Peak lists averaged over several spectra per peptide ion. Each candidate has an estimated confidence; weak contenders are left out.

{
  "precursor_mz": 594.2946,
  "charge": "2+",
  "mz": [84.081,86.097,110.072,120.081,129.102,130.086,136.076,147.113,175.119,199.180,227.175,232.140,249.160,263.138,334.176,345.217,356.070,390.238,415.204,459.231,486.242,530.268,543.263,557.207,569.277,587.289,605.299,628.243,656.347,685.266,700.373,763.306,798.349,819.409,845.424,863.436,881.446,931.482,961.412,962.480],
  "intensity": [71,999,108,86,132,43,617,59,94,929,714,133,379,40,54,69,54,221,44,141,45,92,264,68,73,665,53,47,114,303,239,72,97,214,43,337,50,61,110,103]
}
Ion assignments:
175.119 → y1
232.140 → y2
557.207 → y5
628.243 → y6
685.266 → y7
798.349 → y8
961.412 → y9
227.175 → b2
390.238 → b3
459.231 → y5-H3PO4
530.268 → y6-H3PO4
587.289 → y7-H3PO4
700.373 → y8-H3PO4
863.436 → y9-H3PO4
199.180 → a2
334.176 → int(YLG)
86.097 → immonium L/I
136.076 → immonium Y
Putative IDs:
  LIYLGAGTS(ph)GR (moderate, 80%)
  LIYLGAGT(ph)SGR (very weak, 20%)

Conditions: The material is from Escherichia coli. Note that fragmentation was by HCD.